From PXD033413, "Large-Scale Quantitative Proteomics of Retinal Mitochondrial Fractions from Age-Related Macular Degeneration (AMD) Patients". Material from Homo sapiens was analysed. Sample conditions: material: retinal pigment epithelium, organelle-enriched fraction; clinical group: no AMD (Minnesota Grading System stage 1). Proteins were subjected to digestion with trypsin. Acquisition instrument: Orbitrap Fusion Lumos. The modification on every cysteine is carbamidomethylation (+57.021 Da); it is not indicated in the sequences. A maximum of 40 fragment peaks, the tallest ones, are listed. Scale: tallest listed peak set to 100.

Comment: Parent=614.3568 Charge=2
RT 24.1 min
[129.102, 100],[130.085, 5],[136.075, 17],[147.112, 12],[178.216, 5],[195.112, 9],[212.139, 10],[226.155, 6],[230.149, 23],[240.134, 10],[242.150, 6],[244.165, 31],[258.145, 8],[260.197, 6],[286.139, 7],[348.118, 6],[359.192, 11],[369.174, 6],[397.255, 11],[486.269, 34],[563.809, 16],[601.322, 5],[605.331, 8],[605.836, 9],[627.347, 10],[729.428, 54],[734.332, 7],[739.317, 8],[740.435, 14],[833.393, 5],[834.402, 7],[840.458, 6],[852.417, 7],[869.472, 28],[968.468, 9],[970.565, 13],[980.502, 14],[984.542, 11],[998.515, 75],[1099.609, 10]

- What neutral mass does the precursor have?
  1226.699 Da, found by subtracting 1.00728 from the m/z and multiplying the difference by 2.

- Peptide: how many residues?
  10 residues long.

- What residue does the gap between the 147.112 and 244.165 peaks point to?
  Here the gap is 97.053, a match for proline (P) with its residue mass of 97.053.

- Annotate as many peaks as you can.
  147.112 (y1), 244.165 (y2), 729.428 (y6), 970.565 (y8), 1099.609 (y9), 258.145 (b2), 984.542 (b8), 129.102 (y1-H2O), 130.085 (y1-NH3), 226.155 (y2-H2O), 840.458 (y7-NH3), 240.134 (b2-H2O), 230.149 (a2), 605.836 (parent-NH3²⁺), 486.269 (PPYK internal), 136.075 (Imm-Y)

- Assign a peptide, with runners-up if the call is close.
  KEIQPPYKPK (prob. 0.99)
Likely interfering peptide: TKEELTEHIK, 2+, precursor 614.33. Ions: 260.197 (y2), 359.192 (b3), 397.255 (y3), 627.347 (y5), 869.472 (y7), 968.468 (b8), 998.515 (y8)